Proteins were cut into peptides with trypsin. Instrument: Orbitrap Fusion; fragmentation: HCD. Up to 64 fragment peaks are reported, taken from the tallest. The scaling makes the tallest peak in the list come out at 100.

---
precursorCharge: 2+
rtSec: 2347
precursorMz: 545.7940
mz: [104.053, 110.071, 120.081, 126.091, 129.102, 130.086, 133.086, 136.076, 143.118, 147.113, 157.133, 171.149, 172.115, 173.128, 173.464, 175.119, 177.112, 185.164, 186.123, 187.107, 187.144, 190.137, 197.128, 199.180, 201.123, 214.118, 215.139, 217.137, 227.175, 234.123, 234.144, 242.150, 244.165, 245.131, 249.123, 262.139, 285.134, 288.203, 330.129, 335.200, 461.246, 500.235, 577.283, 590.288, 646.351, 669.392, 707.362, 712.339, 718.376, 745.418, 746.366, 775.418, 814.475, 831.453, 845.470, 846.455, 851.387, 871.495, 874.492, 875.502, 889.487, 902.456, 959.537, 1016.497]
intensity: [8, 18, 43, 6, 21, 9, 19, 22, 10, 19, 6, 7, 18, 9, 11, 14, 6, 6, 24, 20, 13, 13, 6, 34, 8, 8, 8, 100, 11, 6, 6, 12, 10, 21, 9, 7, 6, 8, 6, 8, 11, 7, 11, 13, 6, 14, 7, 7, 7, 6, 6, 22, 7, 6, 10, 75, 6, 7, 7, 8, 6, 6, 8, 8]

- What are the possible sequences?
  MIAGLEEISK (confident)

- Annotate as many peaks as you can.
  104.053 is imm(M), 129.102 is y_1-18, 130.086 is y_1-17, 147.113 is y_1, 217.137 is a_2, 234.144 is y_2, 242.150 is int IAG, 245.131 is b_2, 775.418 is y_7, 846.455 is y_8, 959.537 is y_9

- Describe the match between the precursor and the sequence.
  The theoretical value, m/z 545.7943, yields a relative error of -0.5 ppm.